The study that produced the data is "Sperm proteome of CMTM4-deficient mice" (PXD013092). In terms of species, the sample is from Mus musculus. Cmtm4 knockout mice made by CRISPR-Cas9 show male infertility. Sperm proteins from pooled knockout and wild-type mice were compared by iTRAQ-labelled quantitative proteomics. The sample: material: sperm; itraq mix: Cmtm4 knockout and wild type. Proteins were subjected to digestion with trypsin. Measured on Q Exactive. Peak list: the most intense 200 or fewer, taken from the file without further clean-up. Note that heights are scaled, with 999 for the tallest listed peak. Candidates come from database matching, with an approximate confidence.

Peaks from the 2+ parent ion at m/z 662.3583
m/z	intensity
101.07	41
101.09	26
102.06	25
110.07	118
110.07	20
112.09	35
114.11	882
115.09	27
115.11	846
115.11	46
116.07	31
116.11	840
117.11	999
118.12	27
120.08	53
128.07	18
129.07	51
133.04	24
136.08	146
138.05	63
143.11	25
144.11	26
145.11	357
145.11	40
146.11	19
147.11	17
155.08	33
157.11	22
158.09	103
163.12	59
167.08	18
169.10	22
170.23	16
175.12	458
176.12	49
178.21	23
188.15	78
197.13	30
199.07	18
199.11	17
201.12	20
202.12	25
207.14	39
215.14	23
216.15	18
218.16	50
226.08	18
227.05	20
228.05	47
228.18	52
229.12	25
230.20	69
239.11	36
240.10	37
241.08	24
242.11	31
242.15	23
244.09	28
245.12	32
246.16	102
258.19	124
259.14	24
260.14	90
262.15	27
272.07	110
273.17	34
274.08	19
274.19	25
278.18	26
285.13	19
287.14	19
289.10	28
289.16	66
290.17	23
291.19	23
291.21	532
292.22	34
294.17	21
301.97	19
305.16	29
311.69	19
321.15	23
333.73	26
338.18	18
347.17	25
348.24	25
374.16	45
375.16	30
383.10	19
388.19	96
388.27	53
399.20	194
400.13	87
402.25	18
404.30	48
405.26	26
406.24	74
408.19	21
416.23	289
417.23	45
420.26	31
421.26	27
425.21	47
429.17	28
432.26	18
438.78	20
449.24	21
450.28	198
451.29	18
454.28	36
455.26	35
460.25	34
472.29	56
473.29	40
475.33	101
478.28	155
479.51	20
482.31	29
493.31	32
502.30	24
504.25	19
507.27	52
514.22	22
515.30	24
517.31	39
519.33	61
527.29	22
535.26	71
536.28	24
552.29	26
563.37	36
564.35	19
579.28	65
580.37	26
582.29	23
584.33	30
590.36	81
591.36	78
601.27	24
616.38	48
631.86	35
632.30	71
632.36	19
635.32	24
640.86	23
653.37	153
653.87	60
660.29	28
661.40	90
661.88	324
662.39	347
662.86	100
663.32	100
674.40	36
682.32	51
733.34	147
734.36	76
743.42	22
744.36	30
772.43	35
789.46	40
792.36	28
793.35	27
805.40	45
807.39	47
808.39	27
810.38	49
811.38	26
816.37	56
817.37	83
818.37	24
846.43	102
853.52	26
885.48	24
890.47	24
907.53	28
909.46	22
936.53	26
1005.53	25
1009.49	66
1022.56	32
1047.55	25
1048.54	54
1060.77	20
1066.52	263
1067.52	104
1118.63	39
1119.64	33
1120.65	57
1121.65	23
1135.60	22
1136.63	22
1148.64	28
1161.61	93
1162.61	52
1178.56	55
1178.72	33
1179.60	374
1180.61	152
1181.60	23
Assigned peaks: y1+ 291.21 | y2+ 406.24 | y3+ 519.33 | y4+ 590.36 | y6+ 789.46 | y7+ 936.53 | b1+ 260.14 | b2+ 388.19 | b3+ 535.26 | b6+ 805.40 | y1-NH3+ 274.19 | y3-NH3+ 502.30 | y6-NH3+ 772.43 | y7-NH3++ 460.25 | a3+ 507.27 | imm(Q) 101.07 | imm(F) 120.08 | tag ion 145.11 | tag reporter 114.11 | tag reporter 115.11 | tag reporter 115.11 | tag reporter 116.11 | tag reporter 117.11 | tag reporter M+1 118.12 | tag ion M+1 146.11 | y1+ M+1 292.22
Shortlist:
- (+144.10)-DQFQAALDK(+144.10) | 99%
Precursor error: -4.0 ppm; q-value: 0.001; Stretches of unproven order: Q4-A5